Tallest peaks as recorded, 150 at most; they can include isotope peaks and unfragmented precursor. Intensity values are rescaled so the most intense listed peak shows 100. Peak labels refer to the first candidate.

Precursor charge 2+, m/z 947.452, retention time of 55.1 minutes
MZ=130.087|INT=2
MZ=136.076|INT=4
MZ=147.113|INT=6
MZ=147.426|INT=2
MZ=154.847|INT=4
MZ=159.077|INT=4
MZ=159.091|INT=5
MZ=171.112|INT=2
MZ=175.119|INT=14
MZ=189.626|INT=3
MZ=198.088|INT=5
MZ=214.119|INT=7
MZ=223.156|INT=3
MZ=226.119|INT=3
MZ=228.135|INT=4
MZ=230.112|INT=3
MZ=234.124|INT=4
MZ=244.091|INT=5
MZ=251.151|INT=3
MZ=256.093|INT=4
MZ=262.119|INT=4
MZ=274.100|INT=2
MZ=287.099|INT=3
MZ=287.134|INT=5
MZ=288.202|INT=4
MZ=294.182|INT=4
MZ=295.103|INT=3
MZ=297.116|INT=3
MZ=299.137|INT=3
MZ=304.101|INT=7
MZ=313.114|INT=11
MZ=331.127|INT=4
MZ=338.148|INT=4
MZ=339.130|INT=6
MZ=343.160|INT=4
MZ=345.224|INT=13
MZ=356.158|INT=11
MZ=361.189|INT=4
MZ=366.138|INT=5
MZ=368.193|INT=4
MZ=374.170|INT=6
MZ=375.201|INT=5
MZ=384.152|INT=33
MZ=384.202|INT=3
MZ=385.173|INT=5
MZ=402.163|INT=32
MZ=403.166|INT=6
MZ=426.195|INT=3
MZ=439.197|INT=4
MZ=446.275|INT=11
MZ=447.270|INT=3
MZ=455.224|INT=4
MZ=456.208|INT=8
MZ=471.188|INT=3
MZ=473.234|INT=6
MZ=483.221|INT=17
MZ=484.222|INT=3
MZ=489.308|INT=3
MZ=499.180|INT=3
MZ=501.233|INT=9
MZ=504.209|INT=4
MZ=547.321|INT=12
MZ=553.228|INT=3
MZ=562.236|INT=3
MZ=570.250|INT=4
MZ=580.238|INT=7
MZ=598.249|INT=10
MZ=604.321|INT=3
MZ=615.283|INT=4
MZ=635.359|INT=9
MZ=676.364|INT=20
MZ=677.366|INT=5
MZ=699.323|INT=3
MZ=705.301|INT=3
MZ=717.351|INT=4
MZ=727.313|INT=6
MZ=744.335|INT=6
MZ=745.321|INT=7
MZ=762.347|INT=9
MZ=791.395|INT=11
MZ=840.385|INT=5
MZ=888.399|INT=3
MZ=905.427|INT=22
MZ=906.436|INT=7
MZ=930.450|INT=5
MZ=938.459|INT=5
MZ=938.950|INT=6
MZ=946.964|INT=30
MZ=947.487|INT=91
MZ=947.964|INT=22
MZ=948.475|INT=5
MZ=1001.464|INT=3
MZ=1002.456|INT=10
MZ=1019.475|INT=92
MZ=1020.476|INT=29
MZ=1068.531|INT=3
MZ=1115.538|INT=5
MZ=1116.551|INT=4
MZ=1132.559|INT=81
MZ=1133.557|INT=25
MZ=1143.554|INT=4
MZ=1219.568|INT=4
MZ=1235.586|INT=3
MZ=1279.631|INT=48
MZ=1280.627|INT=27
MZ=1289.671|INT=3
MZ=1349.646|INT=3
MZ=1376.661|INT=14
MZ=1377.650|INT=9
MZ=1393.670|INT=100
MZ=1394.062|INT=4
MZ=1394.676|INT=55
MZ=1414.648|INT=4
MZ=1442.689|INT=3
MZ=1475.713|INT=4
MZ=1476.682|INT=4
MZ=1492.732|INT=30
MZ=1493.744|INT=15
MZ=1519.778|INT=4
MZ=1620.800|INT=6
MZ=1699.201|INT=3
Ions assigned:
mz,ion
175.119,y1
288.202,y2
345.224,y3
446.275,y4
547.321,y5
676.364,y6
791.395,y7
905.427,y8
1019.475,y9
1132.559,y10
1279.631,y11
1393.670,y12
1492.732,y13
1620.800,y15
274.100,b3
331.127,b4
402.163,b5
501.233,b6
615.283,b7
762.347,b8
888.399,y8-NH3
1001.464,y9-H2O
1002.456,y9-NH3
1115.538,y10-NH3
1376.661,y12-NH3
1475.713,y13-NH3
256.093,b3-H2O
313.114,b4-H2O
384.152,b5-H2O
483.221,b6-H2O
598.249,b7-NH3
744.335,b8-H2O
745.321,b8-NH3
374.170,a5
473.234,a6
938.459,precursor-H2O 2+
159.077,internal-GT
171.112,internal-AV
214.119,internal-VN
228.135,internal-IN
230.112,internal-TGA
234.124,internal-NF-CO
262.119,internal-NF
287.134,internal-GTGA
361.189,internal-VNF
375.201,internal-NFI
403.166,b5 isotope
484.222,b6-H2O isotope
677.366,y6 isotope
906.436,y8 isotope
1020.476,y9 isotope
1116.551,y10-NH3 isotope
1133.557,y10 isotope
1280.627,y11 isotope
1394.676,y12 isotope
1493.744,y13 isotope
Peptide call: DGTGAVNFINNDETTGIR, 99%
Modifications: none; Monoisotopic mass: 1892.8864 Da; Share of listed intensity explained: 69%; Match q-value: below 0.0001; Precursor neutral mass: 1892.889 Da; Order taken from the database: D1-T3

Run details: The sample under study is from Maribacter sp. MAR_2009_72. Recorded for this sample: strain: MAR_2009_72 (DSM 29384); material: cells; medium: HaHa_100V with 0.3 g/L casamino acids; treatment: galactose; dose: 2 g/L; time: harvest at OD600 0.25. Digestion enzyme: trypsin. Fragmentation: HCD; instrument: Q Exactive HF.